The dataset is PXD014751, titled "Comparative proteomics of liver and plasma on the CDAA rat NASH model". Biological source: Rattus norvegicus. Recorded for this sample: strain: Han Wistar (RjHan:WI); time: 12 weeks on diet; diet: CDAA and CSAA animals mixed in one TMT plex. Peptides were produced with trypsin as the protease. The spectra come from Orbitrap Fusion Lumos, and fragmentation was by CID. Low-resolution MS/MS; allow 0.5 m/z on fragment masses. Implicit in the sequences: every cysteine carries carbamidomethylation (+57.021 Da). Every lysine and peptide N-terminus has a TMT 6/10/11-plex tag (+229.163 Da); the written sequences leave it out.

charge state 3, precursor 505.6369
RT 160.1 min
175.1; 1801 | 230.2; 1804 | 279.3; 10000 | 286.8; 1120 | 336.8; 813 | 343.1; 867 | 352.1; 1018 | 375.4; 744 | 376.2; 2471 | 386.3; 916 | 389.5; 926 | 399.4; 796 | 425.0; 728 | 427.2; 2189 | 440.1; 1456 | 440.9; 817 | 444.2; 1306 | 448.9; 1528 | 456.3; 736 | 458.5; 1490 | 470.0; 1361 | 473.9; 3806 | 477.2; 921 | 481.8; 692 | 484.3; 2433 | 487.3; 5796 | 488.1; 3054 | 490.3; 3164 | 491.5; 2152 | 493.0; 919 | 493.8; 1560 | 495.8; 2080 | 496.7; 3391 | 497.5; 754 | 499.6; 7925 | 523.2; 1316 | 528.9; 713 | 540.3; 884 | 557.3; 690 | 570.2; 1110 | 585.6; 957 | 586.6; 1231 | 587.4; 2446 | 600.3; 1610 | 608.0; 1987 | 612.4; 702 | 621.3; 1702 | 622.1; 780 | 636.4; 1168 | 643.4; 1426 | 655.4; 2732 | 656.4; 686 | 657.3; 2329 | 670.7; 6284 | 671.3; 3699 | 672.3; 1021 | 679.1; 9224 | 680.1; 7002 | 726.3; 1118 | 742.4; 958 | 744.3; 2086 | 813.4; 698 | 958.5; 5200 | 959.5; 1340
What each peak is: y(4)^2 (279.3) | precursor-18^3 (499.6) | b(10)^2 (670.7) | b(2) (487.3) | b(7) (958.5) | b(4) (657.3) | y(3)-17 (427.2) | b(5) (744.3) | y(10)^2 (608.0) | y(1) (175.1) | b(3) (600.3) | y(8)^2 (458.5) | b(7) 13C (959.5) | y(3) (444.2) | y(6)^2 (386.3) | y(4)-17 (540.3) | y(5)^2 (336.8) | y(4) (557.3)
Proposed peptide: AWIGSVDILRR
Reliability: 99%
Alternatives: none in contention
Mods: only the fixed ones
Monoisotopic mass: 1513.8932 Da
Share of listed intensity explained: 40%
Cleavages seen: 9 of 10
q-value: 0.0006
Cleavage: one end was not made by the enzyme
Stretches of unproven order: L9-R10